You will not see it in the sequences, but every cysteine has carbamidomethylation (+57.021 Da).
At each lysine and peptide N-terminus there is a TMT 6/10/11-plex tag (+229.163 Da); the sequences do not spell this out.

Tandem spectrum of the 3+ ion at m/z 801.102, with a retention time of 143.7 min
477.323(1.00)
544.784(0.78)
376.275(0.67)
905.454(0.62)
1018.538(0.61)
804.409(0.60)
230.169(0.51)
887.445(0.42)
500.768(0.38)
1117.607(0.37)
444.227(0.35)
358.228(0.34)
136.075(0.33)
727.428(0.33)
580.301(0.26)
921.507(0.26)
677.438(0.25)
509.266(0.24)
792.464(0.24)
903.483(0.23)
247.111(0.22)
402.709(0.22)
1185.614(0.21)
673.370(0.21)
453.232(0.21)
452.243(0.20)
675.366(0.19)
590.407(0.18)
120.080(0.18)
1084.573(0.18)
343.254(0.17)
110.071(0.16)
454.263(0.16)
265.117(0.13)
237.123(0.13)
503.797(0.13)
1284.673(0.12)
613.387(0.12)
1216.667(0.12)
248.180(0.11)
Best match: QPGYETLVVTYEDSITK (0.99)
Chemical formula: C103[13C]8H175N21[15N]2O35
Bonds covered: 14 of 16
Observed mass: 2400.284 Da
Residues the ladder does not order: P2-Y4
Fragment matches:
477.323(1.00) <y2>
544.784(0.78) <?>
376.275(0.67) <y1>
905.454(0.62) <b6>
1018.538(0.61) <b7>
804.409(0.60) <b5>
230.169(0.51) <tag ion>
887.445(0.42) <b6-H2O>
500.768(0.38) <?>
1117.607(0.37) <b8>
444.227(0.35) <?>
358.228(0.34) <b1>
136.075(0.33) <immonium Y>
727.428(0.33) <?>
580.301(0.26) <?>
921.507(0.26) <y6>
677.438(0.25) <y4>
509.266(0.24) <?>
792.464(0.24) <y5>
903.483(0.23) <?>
247.111(0.22) <?>
402.709(0.22) <?>
1185.614(0.21) <y8>
673.370(0.21) <?>
453.232(0.21) <?>
452.243(0.20) <?>
675.366(0.19) <b4>
590.407(0.18) <y3>
120.080(0.18) <?>
1084.573(0.18) <y7>
343.254(0.17) <?>
110.071(0.16) <?>
454.263(0.16) <?>
265.117(0.13) <TY internal>
237.123(0.13) <TY-CO internal>
503.797(0.13) <?>
1284.673(0.12) <?>
613.387(0.12) <?>
1216.667(0.12) <b9>
248.180(0.11) <?>

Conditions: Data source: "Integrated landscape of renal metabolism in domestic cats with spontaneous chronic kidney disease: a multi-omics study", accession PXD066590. The sample under study is from Felis catus. Sample details: material: kidney cortex. Proteins were cut into peptides with trypsin. Spectra were acquired on Orbitrap Fusion Lumos.